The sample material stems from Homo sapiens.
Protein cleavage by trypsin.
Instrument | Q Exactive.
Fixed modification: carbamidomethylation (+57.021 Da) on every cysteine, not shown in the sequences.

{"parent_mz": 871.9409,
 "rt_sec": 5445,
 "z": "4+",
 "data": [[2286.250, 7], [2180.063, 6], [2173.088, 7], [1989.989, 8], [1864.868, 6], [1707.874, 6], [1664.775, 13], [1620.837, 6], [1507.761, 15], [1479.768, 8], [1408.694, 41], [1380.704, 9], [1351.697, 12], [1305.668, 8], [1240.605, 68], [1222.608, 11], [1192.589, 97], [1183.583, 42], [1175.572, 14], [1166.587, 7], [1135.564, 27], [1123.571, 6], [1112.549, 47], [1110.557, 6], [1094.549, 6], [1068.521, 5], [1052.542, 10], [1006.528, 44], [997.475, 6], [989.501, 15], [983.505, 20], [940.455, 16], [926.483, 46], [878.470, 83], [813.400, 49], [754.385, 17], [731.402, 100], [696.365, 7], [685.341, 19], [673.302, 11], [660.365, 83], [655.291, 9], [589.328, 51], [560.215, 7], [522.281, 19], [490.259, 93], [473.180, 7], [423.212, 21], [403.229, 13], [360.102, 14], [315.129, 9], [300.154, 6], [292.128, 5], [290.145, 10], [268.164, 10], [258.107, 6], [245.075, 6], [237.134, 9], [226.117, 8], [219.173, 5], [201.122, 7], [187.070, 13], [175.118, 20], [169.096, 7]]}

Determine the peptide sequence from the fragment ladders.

Taking the precursor at m/z 871.9409 with its charge of 4+, we get a neutral mass of 3483.734 Da.

Starting from water plus a proton (19.018), the y series reads from the C-terminus:
y1 175.118: +156.100 = R
y2 290.145: +115.027 = D
y3 403.229: +113.084 = L/I
y4 490.259: +87.030 = S
y5 589.328: +99.069 = V
y6 660.365: +71.037 = A
y7 731.402: +71.037 = A
y8 878.470: +147.068 = F
y9 1006.528: +128.058 = Q
y10 1135.564: +129.036 = E
y11 1192.589: +57.025 = G
y12 1305.668: +113.079 = L/I
y ion 1664.775: +359.107 = a stretch of undetermined residues
Delta mass, final y ion to intact peptide (MH+): 1819.97 = a stretch of undetermined residues

From the N-terminus, the b series, with one proton (1.007) as its origin:
b2 237.134: +236.127 = a gap, perhaps H + V
b3 423.212: +186.078 = W
b4 522.281: +99.069 = V
b5 685.341: +163.060 = Y
b6 813.400: +128.059 = Q
b7 926.483: +113.083 = L/I
b8 983.505: +57.022 = G
b9 1112.549: +129.044 = E
b10 1183.583: +71.034 = A
b11 1240.605: +57.022 = G
b13 1408.694: +168.089 = a gap, perhaps A + P
b14 1507.761: +99.067 = V
b15 1620.837: +113.076 = L/I
b16 1707.874: +87.037 = S
b ion 2180.063: +472.189 = a stretch of undetermined residues

Given the precursor mass, the b ion at 1707.874 and the y ion at 1664.775 break bonds that are 113.10 apart: L/I

Sequence with mass gaps: <236.127>WVYQLGEAG<168.089>VLSL<359.107>LGEQFAAVSLDR. Each L may be isoleucine.

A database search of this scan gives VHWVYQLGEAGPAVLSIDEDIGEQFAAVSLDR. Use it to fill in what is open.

VH weighs 236.127, for the gap of 236.127.
PA weighs 168.090, for the gap of 168.089.
DED weighs 359.096, for the gap of 359.107.
The peptide's calculated mass is 3483.731 Da.

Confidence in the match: confident, 99%
Peak annotations: 169.096: internal-PA | 175.118: y1 | 187.070: internal-GE | 201.122: internal-LS | 226.117: internal-AGP | 237.134: b2 | 245.075: internal-DE | 258.107: internal-EQ | 268.164: internal-PAV | 290.145: y2 | 292.128: internal-YQ | 300.154: internal-LGE | 315.129: internal-GEQ | 360.102: internal-DED | 403.229: y3 | 423.212: b3 | 490.259: y4 | 522.281: b4 | 589.328: y5 | 660.365: y6 | 685.341: b5 | 731.402: y7 | 754.385: b14^2 | 813.400: b6 | 878.470: y8 | 926.483: b7 | 983.505: b8 | 1006.528: y9 | 1112.549: b9 | 1135.564: y10 | 1166.587: b22-18^2 | 1183.583: b10 | 1192.589: y11 | 1240.605: b11 | 1305.668: y12 | 1380.704: a13 | 1408.694: b13 | 1479.768: a14 | 1507.761: b14 | 1620.837: b15 | 1664.775: y15 | 1707.874: b16 | 1864.868: y17 | 2180.063: b20